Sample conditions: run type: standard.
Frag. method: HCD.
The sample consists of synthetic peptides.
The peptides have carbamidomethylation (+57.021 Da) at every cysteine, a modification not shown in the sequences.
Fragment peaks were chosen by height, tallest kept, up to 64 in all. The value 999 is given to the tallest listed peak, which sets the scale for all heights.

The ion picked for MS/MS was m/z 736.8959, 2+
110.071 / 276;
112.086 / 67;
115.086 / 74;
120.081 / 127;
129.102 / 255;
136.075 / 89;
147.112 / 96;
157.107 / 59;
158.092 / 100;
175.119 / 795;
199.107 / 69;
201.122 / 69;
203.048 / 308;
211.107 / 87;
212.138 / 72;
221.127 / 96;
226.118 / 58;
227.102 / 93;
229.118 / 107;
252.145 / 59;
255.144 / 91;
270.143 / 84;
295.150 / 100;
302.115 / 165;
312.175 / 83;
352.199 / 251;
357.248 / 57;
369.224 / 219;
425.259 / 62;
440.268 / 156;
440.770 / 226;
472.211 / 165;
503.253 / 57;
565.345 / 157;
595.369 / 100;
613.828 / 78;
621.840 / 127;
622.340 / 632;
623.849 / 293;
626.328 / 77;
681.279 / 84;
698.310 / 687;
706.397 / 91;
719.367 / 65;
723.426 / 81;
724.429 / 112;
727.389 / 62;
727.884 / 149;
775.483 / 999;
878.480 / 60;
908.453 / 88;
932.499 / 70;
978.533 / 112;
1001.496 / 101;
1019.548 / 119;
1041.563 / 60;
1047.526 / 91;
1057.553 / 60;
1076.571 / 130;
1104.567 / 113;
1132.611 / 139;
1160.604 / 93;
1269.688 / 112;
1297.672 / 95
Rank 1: PEAREDPIPVPPR, 99%
Modifications: none
Elemental formula: C65H105N19O20
Calculated mass: 1471.7783 Da
Intensity explained: 49%
Bond coverage: 7 of 12
Precursor neutral mass: 1471.777 Da
Order taken from the database: P1-E2, A3-R4, E5-D6, P7-I8
Explained peaks: {"112.086": "immonium R-NH3", "157.107": "y1-H2O", "158.092": "y1-NH3", "175.119": "y1", "199.107": "a2", "227.102": "b2", "255.144": "y2-NH3", "270.143": "a3", "352.199": "y3-NH3", "369.224": "y3", "472.211": "internal ARED", "503.253": "b9(2+)", "565.345": "y5", "623.849": "y11(2+)", "681.279": "b6-NH3", "698.310": "b6", "727.884": "precursor-H2O(2+)", "775.483": "y7", "908.453": "b8", "1019.548": "y9", "1076.571": "a10", "1104.567": "b10"}